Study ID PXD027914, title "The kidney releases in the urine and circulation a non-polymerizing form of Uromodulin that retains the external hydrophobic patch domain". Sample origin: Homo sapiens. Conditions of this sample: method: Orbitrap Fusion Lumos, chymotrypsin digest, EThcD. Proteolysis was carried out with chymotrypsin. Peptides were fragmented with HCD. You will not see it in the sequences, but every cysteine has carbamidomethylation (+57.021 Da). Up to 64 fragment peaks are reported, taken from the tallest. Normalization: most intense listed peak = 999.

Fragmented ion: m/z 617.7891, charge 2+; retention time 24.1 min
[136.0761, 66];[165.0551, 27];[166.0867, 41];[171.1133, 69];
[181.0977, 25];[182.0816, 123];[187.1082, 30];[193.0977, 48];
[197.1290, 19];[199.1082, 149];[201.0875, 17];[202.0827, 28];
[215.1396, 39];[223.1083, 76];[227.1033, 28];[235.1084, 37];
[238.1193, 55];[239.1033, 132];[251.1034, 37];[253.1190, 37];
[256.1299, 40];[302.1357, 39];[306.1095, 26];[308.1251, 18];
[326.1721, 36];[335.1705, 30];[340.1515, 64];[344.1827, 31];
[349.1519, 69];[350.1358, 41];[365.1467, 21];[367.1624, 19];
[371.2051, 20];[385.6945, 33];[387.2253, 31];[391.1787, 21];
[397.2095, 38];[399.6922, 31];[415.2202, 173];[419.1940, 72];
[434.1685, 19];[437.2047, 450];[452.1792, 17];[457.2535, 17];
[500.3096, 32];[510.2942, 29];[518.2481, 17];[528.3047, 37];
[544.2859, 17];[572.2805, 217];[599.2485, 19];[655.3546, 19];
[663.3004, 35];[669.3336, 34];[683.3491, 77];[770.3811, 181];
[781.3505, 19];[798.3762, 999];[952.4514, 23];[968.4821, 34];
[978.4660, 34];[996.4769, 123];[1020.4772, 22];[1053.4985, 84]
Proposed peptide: DVRSNPEPTGY
Reliability: 99%
Mods: none; Error: +0.9 ppm; Explained intensity: 73%; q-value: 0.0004; Source protein: Nectin-2 (NECTIN2, Q92692); Location: 284-294; Taxon: Homo sapiens; Order not shown by the fragments: D1-V2, S4-N5
Peaks accounted for: 182.0816 -> y1 +Y | 239.1033 -> y2 +G | 340.1515 -> y3 +T | 437.2047 -> y4 +P | 663.3004 -> y6 +PE | 1020.4772 -> y9 +RSN | 371.2051 -> b3 +DVR | 572.2805 -> b5 +SN | 669.3336 -> b6 +P | 335.1705 -> b6²⁺ | 798.3762 -> b7 +E | 399.6922 -> b7²⁺ | 996.4769 -> b9 +PT | 1053.4985 -> b10 +G | 419.1940 -> y4-H2O | 781.3505 -> b7-NH3 | 391.1787 -> b7-NH3²⁺ | 978.4660 -> b9-H2O | 518.2481 -> b10-H2O²⁺ | 187.1082 -> a2 | 544.2859 -> a5 | 770.3811 -> a7 | 968.4821 -> a9 | 171.1133 -> internal PT-CO | 181.0977 -> internal PT-H2O | 199.1082 -> internal PT | 202.0827 -> internal SN | 227.1033 -> internal PE | 238.1193 -> internal PTG-H2O | 256.1299 -> internal PTG | 457.2535 -> internal VRSN | 136.0761 -> immonium Y